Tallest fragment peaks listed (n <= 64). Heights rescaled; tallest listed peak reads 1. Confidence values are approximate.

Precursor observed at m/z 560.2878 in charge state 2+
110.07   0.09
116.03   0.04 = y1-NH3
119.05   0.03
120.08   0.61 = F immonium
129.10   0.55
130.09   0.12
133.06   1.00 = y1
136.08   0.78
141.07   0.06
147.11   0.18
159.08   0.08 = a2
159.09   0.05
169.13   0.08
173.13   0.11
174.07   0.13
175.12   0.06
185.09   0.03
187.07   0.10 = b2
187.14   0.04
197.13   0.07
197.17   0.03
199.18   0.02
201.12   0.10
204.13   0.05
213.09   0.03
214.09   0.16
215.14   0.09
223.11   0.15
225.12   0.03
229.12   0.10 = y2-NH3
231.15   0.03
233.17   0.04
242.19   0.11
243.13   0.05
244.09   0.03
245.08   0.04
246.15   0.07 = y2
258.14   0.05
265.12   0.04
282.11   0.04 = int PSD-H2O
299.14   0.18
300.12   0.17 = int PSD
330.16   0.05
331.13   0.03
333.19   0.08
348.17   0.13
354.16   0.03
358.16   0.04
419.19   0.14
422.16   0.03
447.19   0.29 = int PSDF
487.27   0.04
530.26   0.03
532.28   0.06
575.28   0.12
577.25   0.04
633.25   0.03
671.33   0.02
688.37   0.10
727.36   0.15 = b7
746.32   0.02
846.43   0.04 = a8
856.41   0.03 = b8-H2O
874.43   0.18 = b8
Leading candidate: GELKPSDFIN (confidence 0.50) or something else (confidence 0.50)
Precursor neutral mass: 1118.561 Da

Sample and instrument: Species listed for the study: Spodoptera frugiperda and Trichoplusia ni. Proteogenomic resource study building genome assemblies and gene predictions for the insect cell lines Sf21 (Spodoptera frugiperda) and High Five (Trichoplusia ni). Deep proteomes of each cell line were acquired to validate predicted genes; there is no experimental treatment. Experimental condition: strain: Sf21; material: cells; extract: tryptic peptides, high pH reversed-phase prefractionated; method: MaxQuant Andromeda peak list, HCD FTMS. Protease: trypsin. Fragments with a clear isotope pattern were recalculated as singly charged ions.